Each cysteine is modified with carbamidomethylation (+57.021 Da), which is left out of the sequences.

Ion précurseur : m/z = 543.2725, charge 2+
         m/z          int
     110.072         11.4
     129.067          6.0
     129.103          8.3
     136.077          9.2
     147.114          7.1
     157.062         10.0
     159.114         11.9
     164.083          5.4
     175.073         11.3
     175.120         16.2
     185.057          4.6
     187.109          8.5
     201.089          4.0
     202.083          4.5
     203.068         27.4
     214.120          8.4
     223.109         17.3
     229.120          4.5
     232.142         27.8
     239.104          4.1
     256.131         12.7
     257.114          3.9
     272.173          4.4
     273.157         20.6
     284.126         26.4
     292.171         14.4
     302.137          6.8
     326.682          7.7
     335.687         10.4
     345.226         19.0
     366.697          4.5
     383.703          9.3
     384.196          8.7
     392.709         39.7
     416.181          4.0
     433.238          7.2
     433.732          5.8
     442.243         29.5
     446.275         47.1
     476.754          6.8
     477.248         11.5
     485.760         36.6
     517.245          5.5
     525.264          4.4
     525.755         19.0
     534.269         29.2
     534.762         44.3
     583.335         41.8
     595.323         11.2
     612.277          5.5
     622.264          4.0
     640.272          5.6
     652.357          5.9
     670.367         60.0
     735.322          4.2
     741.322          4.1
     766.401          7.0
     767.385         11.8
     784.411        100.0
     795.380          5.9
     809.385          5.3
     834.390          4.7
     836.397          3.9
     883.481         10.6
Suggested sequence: N(deam)SVNSHTIGR [0.99]
Modified residues: deamidation on N1
Formula: C43H72N16O17
Error: +4.0 ppm
Matched intensity: 81%
Species: Homo sapiens
Measured neutral mass: 1084.530 Da
Order not fixed by the main ion series: none
Marked peaks: 784.411 y7; 670.367 y6; 446.275 y4; 534.762 precursor-NH3++; 583.335 y5; 392.709 y7++; 485.760 y9++; 442.243 y8++; 534.269 precursor-H2O++; 232.142 y2; 203.068 b2; 284.126 b3-H2O; 345.226 y3; 175.120 y1; 292.171 y5++; 159.114 SV-CO internal; 767.385 y7-NH3; 477.248 y9-NH3++; 110.072 immonium H; 175.073 a2; 883.481 y8; 335.687 y6++; 383.703 y7-H2O++; 384.196 y7-NH3++; 187.109 SV internal; 214.120 VN internal; 326.682 y6-H2O++; 433.238 y8-H2O++; 766.401 y7-H2O; 302.137 b3; 476.754 y9-H2O++; 652.357 y6-H2O; 433.732 y8-NH3++; 640.272 b6; 612.277 a6; 185.057 b2-H2O; 202.083 NS internal; 741.322 b7; 416.181 b4; 622.264 b6-H2O; 836.397 b8-H2O

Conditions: Species sampled: Homo sapiens. Sample details: material: saliva; clinical group: healthy; fraction: 6. Digestion was done with trypsin. Fragmentation technique: HCD.